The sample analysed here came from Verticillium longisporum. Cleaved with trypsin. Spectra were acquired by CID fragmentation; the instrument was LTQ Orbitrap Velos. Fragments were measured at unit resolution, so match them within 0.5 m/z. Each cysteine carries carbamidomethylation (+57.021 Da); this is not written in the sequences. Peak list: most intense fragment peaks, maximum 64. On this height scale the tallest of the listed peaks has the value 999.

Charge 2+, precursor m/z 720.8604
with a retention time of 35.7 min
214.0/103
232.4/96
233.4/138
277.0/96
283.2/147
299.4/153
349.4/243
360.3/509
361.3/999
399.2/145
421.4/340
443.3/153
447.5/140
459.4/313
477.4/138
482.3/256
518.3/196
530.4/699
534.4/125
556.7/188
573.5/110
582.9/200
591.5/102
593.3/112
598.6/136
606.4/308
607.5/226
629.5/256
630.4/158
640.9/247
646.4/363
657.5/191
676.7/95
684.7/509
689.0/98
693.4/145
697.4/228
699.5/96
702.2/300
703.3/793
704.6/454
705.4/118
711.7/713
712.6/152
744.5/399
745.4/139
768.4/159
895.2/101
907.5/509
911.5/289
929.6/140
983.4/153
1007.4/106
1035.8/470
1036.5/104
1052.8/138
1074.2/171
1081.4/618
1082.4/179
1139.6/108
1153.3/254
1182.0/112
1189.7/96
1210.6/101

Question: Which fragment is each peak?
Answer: 360.3 = y4, 459.4 = y5, 530.4 = y6, 629.5 = y7, 744.5 = y8, 907.5 = y9, 1035.8 = y10, 582.9 = y11++, 534.4 = b4, 697.4 = b5, 911.5 = b7, 711.7 = prec-H2O++, 745.4 = y8 isotope

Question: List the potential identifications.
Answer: YLEQYDVAVAGGR (secure, 99%)

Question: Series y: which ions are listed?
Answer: y4, y5, y6, y7, y8, y9, y10 and y11.

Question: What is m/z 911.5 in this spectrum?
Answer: Peak at m/z 911.5, assigned b7: the first 7 residues (YLEQYDV), charge 1+.

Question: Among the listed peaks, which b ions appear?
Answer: b4, b5 and b7.

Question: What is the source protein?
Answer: Bifunctional solanapyrone synthase like protein (HYQ45_002754, A0A8I2ZZL6), residues 119 to 131 (not unique: other genes encoding it, 2).